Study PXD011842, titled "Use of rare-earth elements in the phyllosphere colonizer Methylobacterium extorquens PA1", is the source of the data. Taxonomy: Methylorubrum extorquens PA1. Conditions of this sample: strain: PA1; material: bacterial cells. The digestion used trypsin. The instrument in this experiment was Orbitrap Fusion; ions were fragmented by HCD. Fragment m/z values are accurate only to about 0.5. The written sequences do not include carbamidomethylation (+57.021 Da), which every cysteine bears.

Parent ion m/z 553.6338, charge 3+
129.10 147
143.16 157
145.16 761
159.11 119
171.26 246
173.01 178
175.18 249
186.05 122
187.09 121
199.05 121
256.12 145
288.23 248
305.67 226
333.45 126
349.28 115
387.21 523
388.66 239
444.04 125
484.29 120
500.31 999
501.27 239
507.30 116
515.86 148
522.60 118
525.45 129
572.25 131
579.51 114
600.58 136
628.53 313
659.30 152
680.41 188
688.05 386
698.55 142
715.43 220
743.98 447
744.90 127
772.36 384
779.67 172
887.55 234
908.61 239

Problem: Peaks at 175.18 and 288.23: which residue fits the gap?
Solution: Gap 113.05: leucine or isoleucine (L/I), residue mass 113.08.

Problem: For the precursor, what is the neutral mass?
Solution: The m/z less the proton mass (1.00728), all multiplied by 3, is 1657.880 Da.

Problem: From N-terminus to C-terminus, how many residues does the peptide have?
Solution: Number of residues: 15.

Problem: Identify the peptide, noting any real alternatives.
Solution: TAGKWDLDGSQLVIR
Reliability: confident

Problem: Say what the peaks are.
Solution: 145.16 -> a2, 159.11 -> imm. W, 173.01 -> b2, 175.18 -> y1, 288.23 -> y2, 387.21 -> y3, 444.04 -> y8^2 or b8^2, 500.31 -> y4, 501.27 -> y4 M+1, 507.30 -> b10-H2O^2, 628.53 -> y5, 659.30 -> b6, 715.43 -> y6 or y12^2, 743.98 -> y13^2, 772.36 -> y7 or b7, 779.67 -> y14^2, 887.55 -> y8 or b8

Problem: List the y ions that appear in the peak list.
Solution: y1, y2, y3, y4, y5, y13 and y14.

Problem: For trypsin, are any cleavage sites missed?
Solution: 1: after K4.

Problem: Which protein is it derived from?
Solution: META domain-containing protein (KEC54_04890, A0AAX3WK04), residues 141 to 155 (not unique: other genes encoding it, 1).